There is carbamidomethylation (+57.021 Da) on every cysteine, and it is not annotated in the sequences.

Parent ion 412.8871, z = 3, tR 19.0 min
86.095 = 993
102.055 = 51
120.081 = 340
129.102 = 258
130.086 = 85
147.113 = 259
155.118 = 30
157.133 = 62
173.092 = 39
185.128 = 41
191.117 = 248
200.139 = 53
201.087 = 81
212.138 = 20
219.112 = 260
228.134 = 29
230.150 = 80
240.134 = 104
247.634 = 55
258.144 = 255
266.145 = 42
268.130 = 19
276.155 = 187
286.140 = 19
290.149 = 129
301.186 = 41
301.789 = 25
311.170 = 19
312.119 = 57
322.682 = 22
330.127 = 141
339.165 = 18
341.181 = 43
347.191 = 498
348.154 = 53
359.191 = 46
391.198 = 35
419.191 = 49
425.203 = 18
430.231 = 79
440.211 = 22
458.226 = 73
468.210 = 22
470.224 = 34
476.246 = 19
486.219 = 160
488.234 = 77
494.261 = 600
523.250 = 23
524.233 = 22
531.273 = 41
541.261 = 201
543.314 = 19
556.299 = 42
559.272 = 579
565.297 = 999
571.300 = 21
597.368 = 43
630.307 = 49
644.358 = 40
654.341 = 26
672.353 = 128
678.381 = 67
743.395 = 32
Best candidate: TKEEAIAFAEK
Confidence: very high
Mods: none; Precursor error: -0.2 ppm; Bonds covered: 9 of 10; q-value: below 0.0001; Observed mass: 1235.639 Da
Marked peaks:
86.095 = 993 (immonium L/I)
102.055 = 51 (immonium E)
120.081 = 340 (immonium F)
129.102 = 258 (y1-H2O+)
130.086 = 85 (y1-NH3+)
147.113 = 259 (y1+)
155.118 = 30 (unknown)
157.133 = 62 (internal AI-CO)
173.092 = 39 (internal EA-CO)
185.128 = 41 (internal AI)
191.117 = 248 (internal AF-CO)
200.139 = 53 (unknown)
201.087 = 81 (internal EA)
212.138 = 20 (b2-H2O+)
219.112 = 260 (internal AF)
228.134 = 29 (unknown)
230.150 = 80 (b2+)
240.134 = 104 (unknown)
247.634 = 55 (y4++)
258.144 = 255 (y2-H2O+)
266.145 = 42 (unknown)
268.130 = 19 (unknown)
276.155 = 187 (y2+)
286.140 = 19 (unknown)
290.149 = 129 (internal AFA)
301.186 = 41 (unknown)
301.789 = 25 (unknown)
311.170 = 19 (unknown)
312.119 = 57 (internal EEA-H2O)
322.682 = 22 (unknown)
330.127 = 141 (internal EEA)
339.165 = 18 (unknown)
341.181 = 43 (b3-H2O+)
347.191 = 498 (y3+)
348.154 = 53 (internal FAE)
359.191 = 46 (b3+)
391.198 = 35 (unknown)
419.191 = 49 (internal AFAE)
425.203 = 18 (unknown)
430.231 = 79 (unknown)
440.211 = 22 (unknown)
458.226 = 73 (internal KEEA)
468.210 = 22 (unknown)
470.224 = 34 (b4-H2O+)
476.246 = 19 (y4-H2O+)
486.219 = 160 (unknown)
488.234 = 77 (b4+)
494.261 = 600 (y4+)
523.250 = 23 (unknown)
524.233 = 22 (unknown)
531.273 = 41 (a5+)
541.261 = 201 (b5-H2O+)
543.314 = 19 (unknown)
556.299 = 42 (unknown)
559.272 = 579 (b5+)
565.297 = 999 (y5+)
571.300 = 21 (unknown)
597.368 = 43 (unknown)
630.307 = 49 (unknown)
644.358 = 40 (a6+)
654.341 = 26 (b6-H2O+)
672.353 = 128 (b6+)
678.381 = 67 (y6+)
743.395 = 32 (b7+)

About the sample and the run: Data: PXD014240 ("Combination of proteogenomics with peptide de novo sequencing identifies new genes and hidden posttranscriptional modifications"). Sample organism: Sordaria macrospora. The sample: strain: R19027 (wild type); genotype: wild type; genome: PRJNA391581; material: mycelium; time: 7 days; medium: BMM liquid medium; method: trypsin digestion, pH 8. Proteolytic enzyme: trypsin.